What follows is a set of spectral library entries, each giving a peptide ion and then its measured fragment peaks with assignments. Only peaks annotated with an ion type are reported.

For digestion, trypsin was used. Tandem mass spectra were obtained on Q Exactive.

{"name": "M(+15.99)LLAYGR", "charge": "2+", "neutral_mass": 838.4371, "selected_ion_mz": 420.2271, "mz_array": [104.053,136.076,175.119,197.129,215.115,232.140,233.132,261.126,310.212,378.178,395.205,466.243,579.325], "intensity_array": [25,51,65,10,19,12,85,23,8,14,20,70,100], "assignment": ["imm. M","imm. Y","y1","b2-CH4SO","y2-NH3","y2","a2","b2","b3-CH4SO","y3-NH3","y3","y4","y5"]}
Estimated probability: 99%

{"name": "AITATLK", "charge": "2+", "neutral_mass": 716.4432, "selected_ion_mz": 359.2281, "mz_array": [129.102,130.086,145.097,147.113,155.081,157.133,173.092,185.128,187.144,197.128,215.139,242.185,256.128,260.196,268.165,274.139,343.234,361.244,387.223,414.271,432.280,515.319,533.329], "intensity_array": [22,14,11,28,1,100,19,11,10,5,6,3,25,19,3,25,2,19,2,3,9,6,45], "assignment": ["y1-H2O","y1-NH3","internal-TA-CO","y1","internal-TA-H2O","a2","internal-TA","b2","internal-IT-CO","internal-IT-H2O","internal-IT","y2-H2O","internal-TAT-H2O","y2","b3-H2O","internal-TAT","y3-H2O","y3","internal-ITAT","y4-H2O","y4","y5-H2O","y5"]}
Estimated probability: 99%

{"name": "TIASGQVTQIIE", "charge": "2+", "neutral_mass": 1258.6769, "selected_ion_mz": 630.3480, "mz_array": [101.070,102.055,130.050,148.061,159.076,186.087,187.144,197.128,199.181,200.140,212.103,215.139,227.176,228.135,230.114,261.145,273.120,286.176,311.171,325.186,329.183,343.198,344.156,372.189,373.207,386.203,442.266,540.275,558.284,639.342,657.354,740.396,868.448,869.438,886.461], "intensity_array": [21,6,10,32,4,8,100,3,10,2,6,33,6,2,21,35,12,6,4,2,2,8,9,7,2,2,2,10,9,12,12,26,8,2,7], "assignment": ["imm. Q","imm. E","y1-H2O","y1","internal-AS","internal-GQ","a2","b2-H2O","internal-II-CO","internal-QV-CO","internal-TQ-H2O","b2","internal-II","internal-QV","internal-TQ","y2","internal-SGQ","b3","internal-QVT-H2O","internal-TQI-H2O","internal-QVT","internal-TQI","internal-ASGQ","internal-SGQV","b4","internal-GQVT","internal-VTQI","b6-H2O","b6","b7-H2O","b7","b8-H2O","b9-H2O","b9-NH3","b9"]}
Estimated probability: 99%

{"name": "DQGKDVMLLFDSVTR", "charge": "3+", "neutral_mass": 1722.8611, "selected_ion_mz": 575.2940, "mz_array": [104.052,120.081,158.092,175.118,186.123,187.107,201.122,235.106,244.093,244.128,259.140,263.102,276.167,301.116,332.122,346.143,350.133,358.207,375.236,412.182,429.210,462.267,526.225,527.213,544.243,577.293,643.299,724.358,756.350,774.345,837.435,887.425], "intensity_array": [19,99,7,36,6,7,5,8,9,5,18,9,5,5,6,5,11,4,5,4,4,95,4,4,5,75,10,100,4,20,42,8], "assignment": ["imm. M","imm. F","y1-NH3","y1","internal-GK","internal-SV","internal-VT","internal-FD-CO","b2","internal-KD","y2-NH3","internal-FD","y2","b3","internal-FDS-H2O","internal-DVM","internal-FDS","y3-NH3","y3","b4-NH3","b4","y4","b5-H2O","b5-NH3","b5","y5","b6","y6","b7-H2O","b7","y7","b8"]}
Estimated probability: 99%

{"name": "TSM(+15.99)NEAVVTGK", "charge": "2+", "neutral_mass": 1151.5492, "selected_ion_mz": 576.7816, "mz_array": [129.102,147.112,204.134,305.180,404.251,503.316], "intensity_array": [100,43,31,50,81,62], "assignment": ["y1-H2O","y1","y2","y3","y4","y5"]}
Estimated probability: 99%

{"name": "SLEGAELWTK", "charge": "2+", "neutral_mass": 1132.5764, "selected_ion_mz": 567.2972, "mz_array": [102.055,129.066,130.087,147.113,169.061,173.129,187.072,201.087,201.124,215.140,225.123,230.150,240.098,243.135,248.161,258.109,314.171,371.193,387.150,434.240,547.325,676.364,804.428,933.461], "intensity_array": [9,3,3,6,3,100,2,4,18,6,2,2,1,4,11,8,1,4,3,15,7,3,12,13], "assignment": ["imm. E","internal-GA","y1-NH3","y1","internal-EG-H2O","a2","internal-EG","internal-AE","b2","internal-LE-CO","internal-LE-H2O","y2-H2O","internal-EGA-H2O","internal-LE","y2","internal-EGA","internal-AEL","internal-LEGA","internal-EGAE","y3","y4","y5","y7","y8"]}
Estimated probability: 99%